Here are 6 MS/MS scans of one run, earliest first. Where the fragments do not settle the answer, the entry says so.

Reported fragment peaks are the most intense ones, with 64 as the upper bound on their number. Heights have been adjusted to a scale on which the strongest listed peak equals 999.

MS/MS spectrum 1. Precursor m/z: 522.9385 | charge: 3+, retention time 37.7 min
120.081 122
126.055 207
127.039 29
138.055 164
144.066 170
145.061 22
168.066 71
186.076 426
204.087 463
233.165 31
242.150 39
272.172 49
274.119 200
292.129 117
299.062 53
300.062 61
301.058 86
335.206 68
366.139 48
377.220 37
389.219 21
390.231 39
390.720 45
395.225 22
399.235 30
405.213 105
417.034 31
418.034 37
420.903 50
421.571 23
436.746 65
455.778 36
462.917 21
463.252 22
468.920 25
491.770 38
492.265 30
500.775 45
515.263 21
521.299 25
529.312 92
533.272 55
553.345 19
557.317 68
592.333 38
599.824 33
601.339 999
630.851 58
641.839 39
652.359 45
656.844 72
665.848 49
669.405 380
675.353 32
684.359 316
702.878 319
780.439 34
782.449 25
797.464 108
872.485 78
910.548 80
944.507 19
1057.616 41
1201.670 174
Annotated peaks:
Y0^2: 601.339
HexNAc: 204.087
HexNAc-H2O: 186.076
y6: 669.405
Y1^2: 702.878
b3-18: 274.119
Y0: 1201.670
HexNAc fragment: 144.066
HexNAc fragment: 138.055
immonium F: 120.081
b3: 292.129
y7: 797.464
b4: 405.213
y9^2: 529.312
y8: 910.548
HexNAc-2H2O: 168.066
y6^2: 335.206
b5: 533.272
y2: 272.172
HexHexNAc: 366.139
y7-17^2: 390.720
y9: 1057.616
y7-18^2: 390.231
int. LQ: 242.150
a4: 377.220
y8^2: 455.778
y7-17: 780.439
y7^2: 399.235
Y1^3: 468.920
b2: 145.061
b5-18: 515.263
int. FLQ: 389.219
Possible peptides:
1. GSFLQPTAKPR plus O-linked sugar of composition HexNAc1Hex1 (+365.132 Da), site not determined [probable, 90%]

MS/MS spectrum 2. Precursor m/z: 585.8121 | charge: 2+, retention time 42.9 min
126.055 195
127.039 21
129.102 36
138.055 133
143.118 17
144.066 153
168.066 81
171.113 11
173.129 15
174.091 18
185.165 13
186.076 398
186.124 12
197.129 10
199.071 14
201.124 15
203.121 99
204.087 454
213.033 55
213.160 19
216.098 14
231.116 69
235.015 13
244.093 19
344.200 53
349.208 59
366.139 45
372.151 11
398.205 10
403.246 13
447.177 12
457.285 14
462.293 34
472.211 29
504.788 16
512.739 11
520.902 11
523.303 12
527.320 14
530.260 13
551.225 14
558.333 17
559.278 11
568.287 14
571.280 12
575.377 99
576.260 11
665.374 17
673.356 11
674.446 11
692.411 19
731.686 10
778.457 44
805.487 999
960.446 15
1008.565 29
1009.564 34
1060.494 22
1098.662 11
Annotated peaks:
Y0: 805.487
HexNAc: 204.087
HexNAc-H2O: 186.076
HexNAc fragment: 144.066
HexNAc fragment: 138.055
a2: 203.121
y5: 575.377
HexNAc-2H2O: 168.066
b2: 231.116
y3: 349.208
b3: 344.200
HexHexNAc: 366.139
y1-18: 129.102
Y1 M+1: 1009.564
y4: 462.293
Y1: 1008.565
int. VI: 213.160
b5: 558.333
Y1^2: 504.788
b4: 457.285
Y0^2: 403.246
int. VI-28: 185.165
y6: 674.446
Possible peptides:
1. MVIITTK and O-linked sugar of composition HexNAc1Hex1 (+365.132 Da), position not fixed by the fragments [probable, 90%]

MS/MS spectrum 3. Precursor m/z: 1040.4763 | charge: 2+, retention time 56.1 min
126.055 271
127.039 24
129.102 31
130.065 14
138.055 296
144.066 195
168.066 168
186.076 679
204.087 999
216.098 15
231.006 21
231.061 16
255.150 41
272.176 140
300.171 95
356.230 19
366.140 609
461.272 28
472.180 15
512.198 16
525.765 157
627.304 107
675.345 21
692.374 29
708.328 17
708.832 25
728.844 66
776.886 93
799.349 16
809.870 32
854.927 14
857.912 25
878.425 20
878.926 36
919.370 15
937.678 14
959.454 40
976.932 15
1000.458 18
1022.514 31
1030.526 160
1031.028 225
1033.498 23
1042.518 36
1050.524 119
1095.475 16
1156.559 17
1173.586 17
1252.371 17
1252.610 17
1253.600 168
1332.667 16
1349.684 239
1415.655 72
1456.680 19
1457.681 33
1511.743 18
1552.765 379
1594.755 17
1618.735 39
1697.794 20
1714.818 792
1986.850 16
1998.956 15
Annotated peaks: nothing assigned
Possible peptides: unknown

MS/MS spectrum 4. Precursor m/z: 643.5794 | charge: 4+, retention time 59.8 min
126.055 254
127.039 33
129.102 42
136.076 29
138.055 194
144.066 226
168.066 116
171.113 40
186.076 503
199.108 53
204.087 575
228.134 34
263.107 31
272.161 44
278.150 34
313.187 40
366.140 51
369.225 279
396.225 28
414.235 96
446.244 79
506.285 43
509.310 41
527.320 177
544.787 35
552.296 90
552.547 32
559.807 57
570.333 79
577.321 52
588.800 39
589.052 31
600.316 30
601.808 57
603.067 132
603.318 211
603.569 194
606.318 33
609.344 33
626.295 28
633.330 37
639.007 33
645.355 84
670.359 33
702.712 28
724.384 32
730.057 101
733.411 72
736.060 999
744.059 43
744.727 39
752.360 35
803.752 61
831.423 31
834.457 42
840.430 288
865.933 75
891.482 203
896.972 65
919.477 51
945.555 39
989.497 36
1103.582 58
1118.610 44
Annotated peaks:
Y0^3: 736.060
HexNAc: 204.087
HexNAc-H2O: 186.076
y16^2: 840.430
y3: 369.225
HexNAc fragment: 144.066
Y1^4 M+1: 603.318
y9: 891.482
HexNAc fragment: 138.055
Y1^4 M+2: 603.569
b5: 527.320
Y1^4: 603.067
HexNAc-2H2O: 168.066
b4: 414.235
Y0^4: 552.296
y9^2: 446.244
y7: 733.411
y17^2: 896.972
Y1^3: 803.752
Y0^2: 1103.582
y11^2: 559.807
b11^2: 601.808
b2: 199.108
y5: 577.321
HexHexNAc: 366.140
b18^2: 919.477
y11: 1118.610
int. IGT: 272.161
y4: 506.285
y8: 834.457
b5-18: 509.310
int. PSK: 313.187
a2: 171.113
b9: 989.497
b10^2: 544.787
int. NI: 228.134
y12^2: 609.344
Y0^4 M+1: 552.547
y16-18^2: 831.423
immonium Y: 136.076
b4-18: 396.225
Possible peptides:
1. TPSKIPYSDVNIGTGVAHPPR, carrying O-linked sugar of composition HexNAc1Hex1 (+365.132 Da) at an undetermined site [probable, 90%]

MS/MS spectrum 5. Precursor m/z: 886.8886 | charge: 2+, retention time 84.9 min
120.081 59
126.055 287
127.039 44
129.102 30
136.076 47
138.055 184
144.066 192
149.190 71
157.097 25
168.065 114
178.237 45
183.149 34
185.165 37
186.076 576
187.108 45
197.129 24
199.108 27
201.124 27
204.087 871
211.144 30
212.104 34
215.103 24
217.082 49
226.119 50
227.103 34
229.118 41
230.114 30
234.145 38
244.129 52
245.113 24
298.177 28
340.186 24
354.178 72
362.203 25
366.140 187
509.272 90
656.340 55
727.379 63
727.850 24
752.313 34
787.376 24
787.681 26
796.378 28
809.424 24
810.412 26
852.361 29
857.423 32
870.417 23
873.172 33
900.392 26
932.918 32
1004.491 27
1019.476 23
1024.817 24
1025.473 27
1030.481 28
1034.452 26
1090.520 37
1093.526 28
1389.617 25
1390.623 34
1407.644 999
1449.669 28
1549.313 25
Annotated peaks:
Y0: 1407.644
HexNAc: 204.087
HexNAc-H2O: 186.076
HexNAc fragment: 144.066
HexHexNAc: 366.140
HexNAc fragment: 138.055
HexNAc-2H2O: 168.065
y4: 509.272
y6: 727.379
immonium F: 120.081
y5: 656.340
b2: 217.082
y2: 234.145
y9: 1090.520
b7: 752.313
y1-18: 129.102
y3: 362.203
Possible peptides:
1. DTTSFEAFFQSK plus O-linked sugar of composition HexNAc1Hex1 (+365.132 Da), site not determined [probable, 90%]

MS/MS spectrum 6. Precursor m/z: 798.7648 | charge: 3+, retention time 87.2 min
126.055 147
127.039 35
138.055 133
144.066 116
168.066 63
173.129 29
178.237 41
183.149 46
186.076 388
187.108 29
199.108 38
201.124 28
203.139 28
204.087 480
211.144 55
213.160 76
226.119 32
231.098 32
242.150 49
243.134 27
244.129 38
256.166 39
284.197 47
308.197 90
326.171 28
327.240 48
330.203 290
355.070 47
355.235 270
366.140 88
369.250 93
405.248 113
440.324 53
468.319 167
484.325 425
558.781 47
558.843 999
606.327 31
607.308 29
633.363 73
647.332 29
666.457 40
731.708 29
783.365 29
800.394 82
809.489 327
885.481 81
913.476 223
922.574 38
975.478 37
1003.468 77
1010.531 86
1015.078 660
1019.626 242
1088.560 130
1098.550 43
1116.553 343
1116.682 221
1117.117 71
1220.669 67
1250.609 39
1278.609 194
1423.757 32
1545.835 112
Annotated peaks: nothing assigned
Possible peptides: not identified

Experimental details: Derived from Homo sapiens. Human N/TERT-1 keratinocytes, used to build CRISPR/Cas9-engineered organotypic skin tissues, were profiled for O-GalNAc glycoproteome. Digests were desialylated, enriched by Jacalin lectin weak affinity chromatography and fractionated at high pH before ETD/HCD analysis. Sample conditions: run type: fraction series; strain: N/TERT-1 keratinocytes; material: cells; medium: Keratinocyte Serum-free Medium; extract: Jacalin LWAC O-GalNAc glycopeptide enrichment after neuraminidase; fraction: high pH fraction 3. Peptides were generated by digestion with trypsin. Acquisition instrument: Orbitrap Fusion Lumos.